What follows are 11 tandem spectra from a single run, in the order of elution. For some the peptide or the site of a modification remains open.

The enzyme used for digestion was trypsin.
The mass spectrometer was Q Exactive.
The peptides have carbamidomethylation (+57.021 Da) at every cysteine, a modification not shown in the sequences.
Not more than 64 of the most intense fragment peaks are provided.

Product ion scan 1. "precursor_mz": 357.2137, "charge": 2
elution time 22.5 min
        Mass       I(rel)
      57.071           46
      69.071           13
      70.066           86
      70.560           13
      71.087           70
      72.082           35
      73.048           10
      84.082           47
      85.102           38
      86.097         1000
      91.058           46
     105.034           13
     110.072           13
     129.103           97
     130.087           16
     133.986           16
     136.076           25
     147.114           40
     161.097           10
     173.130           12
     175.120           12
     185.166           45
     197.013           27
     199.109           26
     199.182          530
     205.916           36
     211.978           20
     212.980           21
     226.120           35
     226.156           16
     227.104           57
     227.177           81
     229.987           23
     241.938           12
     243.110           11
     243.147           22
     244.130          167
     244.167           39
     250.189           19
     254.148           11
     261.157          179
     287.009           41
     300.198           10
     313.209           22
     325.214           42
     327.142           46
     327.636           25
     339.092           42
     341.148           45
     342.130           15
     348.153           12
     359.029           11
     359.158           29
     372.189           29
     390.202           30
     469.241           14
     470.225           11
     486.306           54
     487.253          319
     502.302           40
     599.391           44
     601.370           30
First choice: no reliable match

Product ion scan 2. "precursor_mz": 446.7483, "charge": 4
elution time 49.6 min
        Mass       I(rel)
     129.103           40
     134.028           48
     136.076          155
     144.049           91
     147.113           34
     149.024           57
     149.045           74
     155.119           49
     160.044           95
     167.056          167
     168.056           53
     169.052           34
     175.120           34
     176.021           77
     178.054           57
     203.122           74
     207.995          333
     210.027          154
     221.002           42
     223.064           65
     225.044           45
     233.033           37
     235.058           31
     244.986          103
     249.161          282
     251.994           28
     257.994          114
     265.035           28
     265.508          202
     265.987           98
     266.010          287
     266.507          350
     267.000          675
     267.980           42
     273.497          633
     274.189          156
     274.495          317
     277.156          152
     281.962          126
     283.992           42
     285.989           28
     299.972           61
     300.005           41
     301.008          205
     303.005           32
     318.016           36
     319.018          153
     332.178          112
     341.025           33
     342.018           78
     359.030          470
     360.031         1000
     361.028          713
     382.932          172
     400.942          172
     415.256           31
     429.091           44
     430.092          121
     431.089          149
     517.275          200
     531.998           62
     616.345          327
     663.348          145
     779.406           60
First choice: no peptide assigned

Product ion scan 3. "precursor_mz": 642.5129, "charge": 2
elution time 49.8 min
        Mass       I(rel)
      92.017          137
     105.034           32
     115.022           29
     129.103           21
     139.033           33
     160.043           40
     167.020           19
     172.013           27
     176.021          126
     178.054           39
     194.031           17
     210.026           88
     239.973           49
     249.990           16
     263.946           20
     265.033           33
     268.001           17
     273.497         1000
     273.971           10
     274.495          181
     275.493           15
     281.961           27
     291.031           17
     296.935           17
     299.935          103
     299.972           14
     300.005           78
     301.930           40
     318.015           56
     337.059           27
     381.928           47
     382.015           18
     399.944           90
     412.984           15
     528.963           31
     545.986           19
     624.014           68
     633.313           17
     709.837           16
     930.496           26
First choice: unidentified

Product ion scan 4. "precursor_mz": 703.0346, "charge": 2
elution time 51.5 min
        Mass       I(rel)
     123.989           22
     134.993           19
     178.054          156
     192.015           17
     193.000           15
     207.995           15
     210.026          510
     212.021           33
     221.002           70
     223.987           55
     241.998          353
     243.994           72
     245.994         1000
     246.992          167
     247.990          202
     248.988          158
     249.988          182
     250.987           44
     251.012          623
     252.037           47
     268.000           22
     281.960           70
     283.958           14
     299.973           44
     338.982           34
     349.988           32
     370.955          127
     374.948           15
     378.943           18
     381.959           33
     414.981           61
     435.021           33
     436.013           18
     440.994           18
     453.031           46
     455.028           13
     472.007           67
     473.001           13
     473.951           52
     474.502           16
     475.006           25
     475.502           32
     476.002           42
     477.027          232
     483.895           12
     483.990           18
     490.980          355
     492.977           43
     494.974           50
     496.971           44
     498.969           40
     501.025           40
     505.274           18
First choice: unassigned

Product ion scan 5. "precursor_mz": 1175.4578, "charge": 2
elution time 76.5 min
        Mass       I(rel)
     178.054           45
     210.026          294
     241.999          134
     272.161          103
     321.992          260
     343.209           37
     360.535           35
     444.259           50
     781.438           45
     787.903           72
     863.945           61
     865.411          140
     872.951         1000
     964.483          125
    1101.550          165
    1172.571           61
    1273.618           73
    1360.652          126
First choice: no peptide assigned

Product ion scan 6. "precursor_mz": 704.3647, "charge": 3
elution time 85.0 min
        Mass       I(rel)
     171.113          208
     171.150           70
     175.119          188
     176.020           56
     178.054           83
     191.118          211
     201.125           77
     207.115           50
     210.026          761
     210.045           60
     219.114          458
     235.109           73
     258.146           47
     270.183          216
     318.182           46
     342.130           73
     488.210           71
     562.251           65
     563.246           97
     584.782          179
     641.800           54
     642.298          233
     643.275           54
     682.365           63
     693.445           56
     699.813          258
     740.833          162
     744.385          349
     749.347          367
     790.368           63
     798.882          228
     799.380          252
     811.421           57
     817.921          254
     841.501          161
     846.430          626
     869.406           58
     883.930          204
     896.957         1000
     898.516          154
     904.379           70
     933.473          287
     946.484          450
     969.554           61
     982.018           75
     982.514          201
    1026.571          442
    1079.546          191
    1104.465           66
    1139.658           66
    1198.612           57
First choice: not identified
Part of the spectrum fits: VAVIGAGPSGLAQLR (2+, m/z 704.92): b2 = 171.113, y1 = 175.119, b3 = 270.183, y9 = 898.516, y10 = 969.554, y11 = 1026.571, y12 = 1139.658

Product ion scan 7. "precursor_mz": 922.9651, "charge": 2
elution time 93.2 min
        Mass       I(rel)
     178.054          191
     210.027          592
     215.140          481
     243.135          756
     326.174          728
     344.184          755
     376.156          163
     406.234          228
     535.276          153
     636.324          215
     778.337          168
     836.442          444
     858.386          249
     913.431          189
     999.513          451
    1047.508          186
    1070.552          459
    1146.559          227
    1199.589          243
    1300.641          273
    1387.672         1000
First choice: IETLSTEAYSLTEGTTK picked at isotope +1 (prob. 0.90)
Monoisotopic mass: 1842.9099 Da
Order taken from the database: I1-E2, S10-L11, G14-K17
Fragment ions: a2 = 215.140, b2 = 243.135, b3-H2O = 326.174, b3 = 344.184, y4 = 406.234, y5 = 535.276, y6 = 636.324, y8 = 836.442, y9 = 999.513, y10 = 1070.552, y11 = 1199.589, y12 = 1300.641, y13 = 1387.672

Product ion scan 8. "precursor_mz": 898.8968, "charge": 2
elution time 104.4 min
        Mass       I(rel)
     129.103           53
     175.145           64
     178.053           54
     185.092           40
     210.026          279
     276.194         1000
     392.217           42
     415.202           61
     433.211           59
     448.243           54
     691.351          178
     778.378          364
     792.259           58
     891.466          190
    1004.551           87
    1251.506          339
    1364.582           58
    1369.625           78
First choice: SPFTLGCAGDWTEEAR (prob. 0.60) / none of these (prob. 0.40)
Fragment ions: b2 = 185.092, b4-H2O = 415.202, b4 = 433.211, y11 = 1251.506, y12 = 1364.582

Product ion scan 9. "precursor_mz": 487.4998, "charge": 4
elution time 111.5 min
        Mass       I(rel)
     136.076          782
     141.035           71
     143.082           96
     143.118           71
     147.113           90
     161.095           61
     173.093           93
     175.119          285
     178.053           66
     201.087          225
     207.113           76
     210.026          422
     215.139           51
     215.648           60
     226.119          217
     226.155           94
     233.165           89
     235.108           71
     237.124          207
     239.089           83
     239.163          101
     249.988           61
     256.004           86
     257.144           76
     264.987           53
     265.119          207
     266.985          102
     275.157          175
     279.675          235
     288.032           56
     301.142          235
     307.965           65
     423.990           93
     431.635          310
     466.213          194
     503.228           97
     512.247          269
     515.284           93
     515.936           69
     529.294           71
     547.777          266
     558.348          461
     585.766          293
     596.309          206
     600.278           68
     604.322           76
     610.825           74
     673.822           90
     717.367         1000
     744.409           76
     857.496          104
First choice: AAENKPELAAFMEDVRR (prob. 0.90)
Monoisotopic mass: 1945.9680 Da
Order taken from the database: E3-K5, P6-E7, A9-D14, V15-R16
Fragment ions: b2 = 143.082, y1 = 175.119, y3 2+ = 215.648, y9 2+ = 547.777, y10 2+ = 604.322, y12 2+ = 717.367

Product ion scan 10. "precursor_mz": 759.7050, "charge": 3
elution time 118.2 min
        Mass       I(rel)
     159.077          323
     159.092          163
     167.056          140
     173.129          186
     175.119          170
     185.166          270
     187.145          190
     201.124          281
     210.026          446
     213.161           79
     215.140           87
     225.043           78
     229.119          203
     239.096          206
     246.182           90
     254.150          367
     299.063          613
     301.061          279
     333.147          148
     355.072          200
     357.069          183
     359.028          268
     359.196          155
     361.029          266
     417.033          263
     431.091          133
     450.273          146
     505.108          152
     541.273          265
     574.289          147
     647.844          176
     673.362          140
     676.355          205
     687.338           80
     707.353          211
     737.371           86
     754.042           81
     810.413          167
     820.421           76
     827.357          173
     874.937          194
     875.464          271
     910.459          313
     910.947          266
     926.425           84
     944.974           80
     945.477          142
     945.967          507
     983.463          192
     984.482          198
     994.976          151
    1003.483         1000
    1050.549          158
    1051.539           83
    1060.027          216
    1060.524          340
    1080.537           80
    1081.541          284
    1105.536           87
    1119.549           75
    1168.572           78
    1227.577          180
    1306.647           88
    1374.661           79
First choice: not identified

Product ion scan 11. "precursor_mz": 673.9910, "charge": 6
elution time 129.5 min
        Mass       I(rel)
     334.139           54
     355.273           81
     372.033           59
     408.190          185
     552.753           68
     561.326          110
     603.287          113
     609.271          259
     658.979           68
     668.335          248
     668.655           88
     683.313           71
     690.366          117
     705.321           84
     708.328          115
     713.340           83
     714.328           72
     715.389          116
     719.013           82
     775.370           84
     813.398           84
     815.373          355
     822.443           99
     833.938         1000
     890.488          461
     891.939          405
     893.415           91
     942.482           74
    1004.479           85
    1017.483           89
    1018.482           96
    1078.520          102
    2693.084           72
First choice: none found